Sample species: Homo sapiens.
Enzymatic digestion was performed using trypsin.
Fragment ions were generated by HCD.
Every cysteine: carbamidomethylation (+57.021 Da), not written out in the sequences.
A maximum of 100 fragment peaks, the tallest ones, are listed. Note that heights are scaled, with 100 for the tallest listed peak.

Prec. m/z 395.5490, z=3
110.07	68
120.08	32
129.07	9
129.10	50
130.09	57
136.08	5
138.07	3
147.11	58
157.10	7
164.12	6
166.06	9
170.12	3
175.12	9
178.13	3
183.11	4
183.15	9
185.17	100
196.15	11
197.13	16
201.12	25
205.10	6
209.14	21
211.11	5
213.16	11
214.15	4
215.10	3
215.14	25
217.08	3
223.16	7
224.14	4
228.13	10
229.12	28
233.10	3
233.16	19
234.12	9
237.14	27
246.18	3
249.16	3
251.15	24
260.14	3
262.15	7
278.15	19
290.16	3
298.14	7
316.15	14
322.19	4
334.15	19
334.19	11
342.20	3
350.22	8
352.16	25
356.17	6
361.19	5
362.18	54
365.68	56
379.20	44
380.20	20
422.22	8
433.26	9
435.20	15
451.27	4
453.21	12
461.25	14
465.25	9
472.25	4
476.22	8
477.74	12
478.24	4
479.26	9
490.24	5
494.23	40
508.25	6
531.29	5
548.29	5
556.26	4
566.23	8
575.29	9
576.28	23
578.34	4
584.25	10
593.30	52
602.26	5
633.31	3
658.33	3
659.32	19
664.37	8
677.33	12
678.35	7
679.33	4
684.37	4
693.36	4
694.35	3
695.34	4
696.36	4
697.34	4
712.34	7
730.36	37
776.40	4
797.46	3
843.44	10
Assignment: LVQ[+0.9840]IHVDTMK
Estimated confidence: firm, 99%
Runners-up: none found
Mass error: -1.6 ppm | Backbone bonds with an ion: 8 of 9 | Source protein: Deoxynucleoside triphosphate triphosphohydrolase SAMHD1 (SAMHD1, Q9Y3Z3) | Protein's organism: Homo sapiens | Observed mass: 1183.625 Da | Residues the ladder does not order: L1-V2
Assignments: imm(H) (110.07) | y_1-H2O (129.10) | y_1-NH3 (130.09) | y_1 (147.11) | a_2 (185.17) | internal-VQ[+0.9840]-CO (201.12) | internal-TM-CO (205.10) | internal-HV-CO (209.14) | b_2 (213.16) | internal-VD (215.10) | internal-DT (217.08) | internal-IH-CO (223.16) | internal-VQ[+0.9840] (229.12) | internal-TM (233.10) | internal-HV (237.14) | internal-IH (251.15) | y_2-H2O (260.14) | y_2 (278.15) | internal-VDT-H2O (298.14) | internal-VDT (316.15) | b_3 (342.20) | internal-IHV (350.22) | internal-HVD (352.16) | y_3-H2O (361.19) | y_6²⁺ (365.68) | y_3 (379.20) | internal-Q[+0.9840]IH (380.20) | y_7²⁺ (422.22) | internal-HVDT (453.21) | internal-IHVD (465.25) | y_4-H2O (476.22) | y_8-H2O²⁺ (477.74) | y_8-NH3²⁺ (478.24) | internal-VQ[+0.9840]IH (479.26) | y_4 (494.23) | y_5-H2O (575.29) | y_5 (593.30) | y_6-H2O (712.34) | y_6 (730.36) | y_7 (843.44)